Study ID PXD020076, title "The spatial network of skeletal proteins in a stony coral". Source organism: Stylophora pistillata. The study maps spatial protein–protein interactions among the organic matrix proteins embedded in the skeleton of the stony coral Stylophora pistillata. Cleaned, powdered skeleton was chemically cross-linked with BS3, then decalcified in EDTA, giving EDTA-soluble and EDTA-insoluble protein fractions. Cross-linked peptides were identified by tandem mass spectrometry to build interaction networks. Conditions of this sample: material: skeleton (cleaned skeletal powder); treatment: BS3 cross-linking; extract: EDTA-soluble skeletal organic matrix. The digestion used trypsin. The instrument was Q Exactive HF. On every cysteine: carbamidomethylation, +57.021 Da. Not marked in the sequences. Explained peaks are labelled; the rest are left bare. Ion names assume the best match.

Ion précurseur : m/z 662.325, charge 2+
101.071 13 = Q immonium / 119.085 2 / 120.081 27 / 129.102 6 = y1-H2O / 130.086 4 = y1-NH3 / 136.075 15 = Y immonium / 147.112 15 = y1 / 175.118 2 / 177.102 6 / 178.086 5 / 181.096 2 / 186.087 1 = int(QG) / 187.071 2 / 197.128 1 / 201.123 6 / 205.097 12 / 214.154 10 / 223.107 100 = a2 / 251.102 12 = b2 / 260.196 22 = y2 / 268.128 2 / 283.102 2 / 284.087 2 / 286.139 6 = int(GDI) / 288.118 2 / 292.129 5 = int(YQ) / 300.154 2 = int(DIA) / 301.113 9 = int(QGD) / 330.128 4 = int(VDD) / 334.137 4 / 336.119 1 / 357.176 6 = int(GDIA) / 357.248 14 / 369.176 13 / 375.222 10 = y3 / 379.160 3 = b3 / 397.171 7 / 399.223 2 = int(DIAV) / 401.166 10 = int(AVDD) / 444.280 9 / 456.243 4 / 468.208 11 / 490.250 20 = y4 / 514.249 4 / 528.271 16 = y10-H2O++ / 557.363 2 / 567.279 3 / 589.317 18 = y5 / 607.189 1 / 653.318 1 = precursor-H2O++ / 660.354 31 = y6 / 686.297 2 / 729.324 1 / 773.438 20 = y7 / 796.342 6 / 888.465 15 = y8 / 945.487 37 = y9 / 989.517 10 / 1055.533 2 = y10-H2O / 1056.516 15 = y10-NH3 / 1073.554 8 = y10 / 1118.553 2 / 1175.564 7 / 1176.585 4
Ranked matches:
#1 SYQGDIAVDDLK (very strong)
Elemental formula: C57H90N14O22; Monoisotopic mass: 1322.6354 Da; Matched intensity: 69%; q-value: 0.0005; Protein: MAM and LDL-receptor class A domain-containing protein 1 (MALRD1, A0A2B4S394); Residues: 3887-3898; Taxon: Stylophora pistillata